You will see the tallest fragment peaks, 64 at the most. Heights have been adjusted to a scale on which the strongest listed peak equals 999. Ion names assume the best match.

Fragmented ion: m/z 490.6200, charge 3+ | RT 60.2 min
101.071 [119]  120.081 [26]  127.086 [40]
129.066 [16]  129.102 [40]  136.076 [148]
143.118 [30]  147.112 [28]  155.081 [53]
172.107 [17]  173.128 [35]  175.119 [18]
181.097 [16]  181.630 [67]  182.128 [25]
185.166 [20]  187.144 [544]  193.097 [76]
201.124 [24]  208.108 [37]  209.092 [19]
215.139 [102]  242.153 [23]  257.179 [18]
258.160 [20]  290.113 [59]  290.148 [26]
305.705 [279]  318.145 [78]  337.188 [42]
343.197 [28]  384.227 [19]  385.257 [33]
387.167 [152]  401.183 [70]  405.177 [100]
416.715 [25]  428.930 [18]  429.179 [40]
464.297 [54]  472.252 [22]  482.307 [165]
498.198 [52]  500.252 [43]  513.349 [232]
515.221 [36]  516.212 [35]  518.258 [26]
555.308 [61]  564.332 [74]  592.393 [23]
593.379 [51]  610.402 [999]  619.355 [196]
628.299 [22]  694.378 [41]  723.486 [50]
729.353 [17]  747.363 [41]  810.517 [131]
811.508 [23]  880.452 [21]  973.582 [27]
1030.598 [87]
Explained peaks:
147.11 y1
513.35 y4
257.18 y4^2
610.40 y5
305.71 y5^2
723.49 y6
810.52 y7
973.58 y8
1030.60 y9
564.33 y10^2
215.14 b2
343.20 b3
747.36 b7
129.10 y1-H2O
593.38 y5-NH3
619.36 y11-H2O^2
729.35 b7-H2O
187.14 a2
127.09 int(PG-CO)
155.08 int(PG)
173.13 int(SI-CO)
201.12 int(SI)
318.15 int(PGY)
405.18 int(PGYS)
464.30 int(PPLR)
518.26 int(PGYSI)
101.07 imm(Q)
136.08 imm(Y)
Call: TLQPGYSIPPLRK - 0.99
Modifications: none
Intensity explained: 72%
Cleavages seen: 9 of 12
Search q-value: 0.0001
Precursor neutral mass: 1468.838 Da
Stretches of unproven order: T1-L2, P10-R12

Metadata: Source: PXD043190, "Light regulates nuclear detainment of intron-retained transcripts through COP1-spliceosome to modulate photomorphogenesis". The sample derives from Arabidopsis thaliana. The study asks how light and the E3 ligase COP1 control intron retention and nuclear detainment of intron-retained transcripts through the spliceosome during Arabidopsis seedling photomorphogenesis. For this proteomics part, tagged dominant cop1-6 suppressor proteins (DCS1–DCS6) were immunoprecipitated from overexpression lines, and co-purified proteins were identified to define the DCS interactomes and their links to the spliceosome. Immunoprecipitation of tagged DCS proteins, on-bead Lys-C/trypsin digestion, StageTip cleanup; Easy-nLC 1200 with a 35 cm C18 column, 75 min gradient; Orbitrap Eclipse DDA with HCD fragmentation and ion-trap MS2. Experimental condition: genotype: DCS3 overexpression (HA tag); treatment: immunoprecipitation bait DCS3 (HA tag). The digest was prepared with trypsin. These are HCD spectra.